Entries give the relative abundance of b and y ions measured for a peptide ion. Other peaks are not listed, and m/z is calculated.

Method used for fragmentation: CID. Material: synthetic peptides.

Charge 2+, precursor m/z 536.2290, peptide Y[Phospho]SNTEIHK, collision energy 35
284.17 44 y2
314.18 12 y5(2+)
331.07 68 b2
371.20 21 y6(2+)
397.26 92 y3
414.71 55 y7(2+)
445.11 21 b3
463.18 9 b7(2+)
546.16 28 b4
627.35 73 y5
675.20 20 b5
741.39 80 y6
788.29 20 b6
828.42 22 y7
925.35 100 b7

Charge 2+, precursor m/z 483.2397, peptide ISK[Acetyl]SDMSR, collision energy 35
175.12 6 y1
201.12 16 b2
229.63 2 b4(2+)
254.61 1 y4(2+)
262.15 12 y2
352.67 3 b6(2+)
371.23 12 b3
383.18 78 y6(2+)
393.19 20 y3
396.18 3 b7(2+)
426.70 86 y7(2+)
458.26 9 b4
508.22 23 y4
573.29 8 b5
595.25 100 y5
704.33 11 b6
765.36 63 y6
791.36 4 b7
852.39 37 y7

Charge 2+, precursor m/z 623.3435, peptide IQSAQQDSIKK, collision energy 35
242.15 17 b2
275.21 5 y2
329.18 5 b3
388.29 2 y3
400.22 2 b4
423.74 1 y7(2+)
475.32 18 y4
502.77 31 y9(2+)
528.28 2 b5
550.29 2 b10(2+)
566.80 18 y10(2+)
590.35 9 y5
656.34 2 b6
718.41 12 y6
771.36 8 b7
846.47 11 y7
858.40 2 b8
917.51 17 y8
971.48 6 b9
1004.54 100 y9
1099.57 3 b10
1132.60 1 y10

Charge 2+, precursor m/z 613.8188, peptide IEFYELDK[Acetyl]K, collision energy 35
243.13 31 b2
317.22 11 y2
390.20 11 b3
432.25 15 y3
492.76 17 y7(2+)
545.33 15 y4
553.27 7 b4
557.28 2 y8(2+)
674.37 21 y5
682.31 9 b5
795.39 10 b6
837.44 29 y6
910.42 11 b7
984.50 100 y7
1080.52 6 b8
1113.55 6 y8

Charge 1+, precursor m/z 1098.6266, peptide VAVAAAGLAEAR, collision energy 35
341.22 9 b4
375.20 2 y3
412.26 37 b5
446.24 11 y4
483.29 100 b6
540.31 14 b7
559.32 2 y5
616.34 10 y6
653.40 59 b8
687.38 61 y7
724.44 7 b9
758.42 64 y8
829.45 45 y9
853.48 50 b10
928.52 46 y10
999.56 12 y11

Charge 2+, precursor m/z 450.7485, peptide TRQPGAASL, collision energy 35
132.10 3 y1
219.13 31 y2
258.16 6 b2
290.17 11 y3
341.69 6 b7(2+)
361.21 1 y4
385.20 100 b8(2+)
386.21 24 b3
418.23 3 y5
515.28 24 y6
540.29 3 b5
611.33 26 b6
643.34 7 y7
682.36 48 b7
769.40 14 b8

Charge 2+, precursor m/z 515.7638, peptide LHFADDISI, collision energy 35
219.13 55 y2
251.15 2 b2
332.22 3 y3
398.22 1 b3
406.70 7 b7(2+)
447.24 2 y4
450.22 57 b8(2+)
459.22 1 y8(2+)
469.26 2 b4
584.28 4 b5
699.31 6 b6
780.38 2 y7
812.39 100 b7
899.43 52 b8

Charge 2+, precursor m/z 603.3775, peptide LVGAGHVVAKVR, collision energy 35
175.12 2 y1
213.16 3 b2
270.18 4 b3
274.19 4 y2
341.22 2 b4
402.28 6 y3
404.76 8 y7(2+)
433.27 13 y8(2+)
468.79 10 y9(2+)
473.32 18 y4
497.30 100 y10(2+)
516.32 2 b11(2+)
535.30 15 b6
546.84 27 y11(2+)
572.39 39 y5
634.37 18 b7
671.46 29 y6
733.44 10 b8
804.47 5 b9
808.52 15 y7
865.54 26 y8
932.57 4 b10
936.57 3 y9
993.60 29 y10
1031.64 6 b11